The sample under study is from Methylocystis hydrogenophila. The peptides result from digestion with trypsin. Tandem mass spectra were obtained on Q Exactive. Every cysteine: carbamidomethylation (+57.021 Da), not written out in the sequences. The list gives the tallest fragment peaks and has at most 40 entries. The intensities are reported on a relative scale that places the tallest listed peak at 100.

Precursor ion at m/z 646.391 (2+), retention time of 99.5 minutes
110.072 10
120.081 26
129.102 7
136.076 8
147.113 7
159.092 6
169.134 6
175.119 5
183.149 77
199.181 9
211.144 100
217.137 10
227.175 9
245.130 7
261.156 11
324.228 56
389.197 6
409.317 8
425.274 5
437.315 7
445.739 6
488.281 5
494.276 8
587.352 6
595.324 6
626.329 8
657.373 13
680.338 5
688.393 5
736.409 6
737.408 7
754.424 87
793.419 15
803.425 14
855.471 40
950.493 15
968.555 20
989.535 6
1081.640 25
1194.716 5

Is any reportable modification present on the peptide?
Negative.

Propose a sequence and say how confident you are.
  PLLITPPWINK (prob. 0.99)

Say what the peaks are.
211.144,b2
754.424,y6
183.149,a2
324.228,b3
855.471,y7
1081.640,y9
968.555,y8
657.373,y5
261.156,y2
227.175,int LL
199.181,int LL-CO
494.276,int PPWI
409.317,a4
147.113,y1
437.315,b4
129.102,y1-H2O
159.092,imm. W
425.274,int LITP
1194.716,y10

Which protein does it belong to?
Class I poly(R)-hydroxyalkanoic acid synthase (LMG27198_09990, A0A9W6GRZ2, Methylocystis echinoides), residues 356 to 366; it is shared, with other genes numbering 1.

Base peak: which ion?
m/z 211.144 is due to b2, that is, the first 2 residues (PL), charge 1+.

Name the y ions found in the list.
y1, y2, y5, y6, y7, y8, y9 and y10.

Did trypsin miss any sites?
Missed cleavages: none.